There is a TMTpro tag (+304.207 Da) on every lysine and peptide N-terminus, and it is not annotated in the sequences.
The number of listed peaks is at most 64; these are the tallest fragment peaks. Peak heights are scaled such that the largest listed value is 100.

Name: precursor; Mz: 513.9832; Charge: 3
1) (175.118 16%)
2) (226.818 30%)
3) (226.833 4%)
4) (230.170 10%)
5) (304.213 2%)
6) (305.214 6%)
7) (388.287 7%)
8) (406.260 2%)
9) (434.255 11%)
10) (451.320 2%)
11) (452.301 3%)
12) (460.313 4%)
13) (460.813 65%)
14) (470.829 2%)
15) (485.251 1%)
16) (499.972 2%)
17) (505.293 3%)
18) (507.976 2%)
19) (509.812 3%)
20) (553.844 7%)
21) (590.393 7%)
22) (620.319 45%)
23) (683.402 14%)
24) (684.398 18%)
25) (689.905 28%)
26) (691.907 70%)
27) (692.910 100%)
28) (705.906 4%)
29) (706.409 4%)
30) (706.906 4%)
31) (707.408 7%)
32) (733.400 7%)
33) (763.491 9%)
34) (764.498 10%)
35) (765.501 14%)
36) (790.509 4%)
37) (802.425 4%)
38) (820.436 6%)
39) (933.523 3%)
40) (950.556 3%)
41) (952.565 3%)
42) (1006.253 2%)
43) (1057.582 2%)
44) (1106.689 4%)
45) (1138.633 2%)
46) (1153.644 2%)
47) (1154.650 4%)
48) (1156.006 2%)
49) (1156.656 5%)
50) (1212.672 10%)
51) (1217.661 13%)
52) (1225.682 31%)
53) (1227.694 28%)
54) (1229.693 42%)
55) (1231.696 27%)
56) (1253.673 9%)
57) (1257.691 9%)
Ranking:
1) EADLSLKR - almost certain, 99%
Elemental formula: C55[13C]14H120N14[15N]4O20
Monoisotopic mass: 1538.9277 Da
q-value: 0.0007
Precursor neutral mass: 1538.928 Da
Residues whose order the peaks leave open: none
Matched peaks:
1) (175.118 16%) y1
2) (226.818 30%) unassigned
3) (226.833 4%) unassigned
4) (230.170 10%) unassigned
5) (304.213 2%) y2²⁺
6) (305.214 6%) cleaved tag
7) (388.287 7%) unassigned
8) (406.260 2%) a1
9) (434.255 11%) b1
10) (451.320 2%) unassigned
11) (452.301 3%) y5-NH3²⁺
12) (460.313 4%) unassigned
13) (460.813 65%) y5²⁺
14) (470.829 2%) unassigned
15) (485.251 1%) unassigned
16) (499.972 2%) unassigned
17) (505.293 3%) b2
18) (507.976 2%) precursor-H2O³⁺
19) (509.812 3%) y6-NH3²⁺
20) (553.844 7%) y7²⁺
21) (590.393 7%) y2-NH3
22) (620.319 45%) b3
23) (683.402 14%) unassigned
24) (684.398 18%) unassigned
25) (689.905 28%) unassigned
26) (691.907 70%) unassigned
27) (692.910 100%) unassigned
28) (705.906 4%) unassigned
29) (706.409 4%) unassigned
30) (706.906 4%) unassigned
31) (707.408 7%) unassigned
32) (733.400 7%) b4
33) (763.491 9%) unassigned
34) (764.498 10%) unassigned
35) (765.501 14%) unassigned
36) (790.509 4%) y4-NH3
37) (802.425 4%) b5-H2O
38) (820.436 6%) b5
39) (933.523 3%) b6
40) (950.556 3%) unassigned
41) (952.565 3%) unassigned
42) (1006.253 2%) unassigned
43) (1057.582 2%) unassigned
44) (1106.689 4%) y7
45) (1138.633 2%) unassigned
46) (1153.644 2%) unassigned
47) (1154.650 4%) unassigned
48) (1156.006 2%) unassigned
49) (1156.656 5%) unassigned
50) (1212.672 10%) unassigned
51) (1217.661 13%) unassigned
52) (1225.682 31%) unassigned
53) (1227.694 28%) unassigned
54) (1229.693 42%) unassigned
55) (1231.696 27%) unassigned
56) (1253.673 9%) unassigned
57) (1257.691 9%) unassigned

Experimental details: Peptides were generated by digestion with trypsin. Acquisition was done on Orbitrap Fusion Lumos.